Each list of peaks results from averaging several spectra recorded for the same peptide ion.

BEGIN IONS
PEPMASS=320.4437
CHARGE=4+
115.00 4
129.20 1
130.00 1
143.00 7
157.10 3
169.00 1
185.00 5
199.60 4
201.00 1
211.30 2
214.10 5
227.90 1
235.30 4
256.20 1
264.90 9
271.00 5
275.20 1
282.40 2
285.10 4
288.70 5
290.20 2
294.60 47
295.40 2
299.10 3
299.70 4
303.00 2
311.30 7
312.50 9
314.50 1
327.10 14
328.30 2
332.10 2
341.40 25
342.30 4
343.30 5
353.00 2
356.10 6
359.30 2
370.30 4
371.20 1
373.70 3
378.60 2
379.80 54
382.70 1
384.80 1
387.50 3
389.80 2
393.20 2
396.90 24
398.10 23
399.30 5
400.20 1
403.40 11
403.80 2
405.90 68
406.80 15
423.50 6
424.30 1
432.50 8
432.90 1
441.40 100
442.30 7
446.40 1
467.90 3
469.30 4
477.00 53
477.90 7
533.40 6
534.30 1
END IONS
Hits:
- AAALAAEIHGVKK [0.99]
Molecular formula: C57H99N17O16
Calculated monoisotopic mass: 1277.7456 Da
From protein: Ribosomal RNA small subunit methyltransferase I (rsmI, P67087)
Location: 262-274
Order taken from the database: I8-K13
Assignments: {"y6++": 341.40, "y7++ +E": 405.90, "y8++ +A": 441.40, "y8+++": 294.60, "y9++ +A": 477.00, "y11+++ +AL": 379.80, "y12+++ +A": 403.40, "b2+ +AA": 143.00, "b3+ +A": 214.10, "b4+ +L": 327.10, "b6+ +AA": 469.30, "y7-H2O++": 396.90, "a2+": 115.00}

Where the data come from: The material is from Escherichia coli. Fragment ions were generated by CID. Fragment tolerance: 0.5 m/z.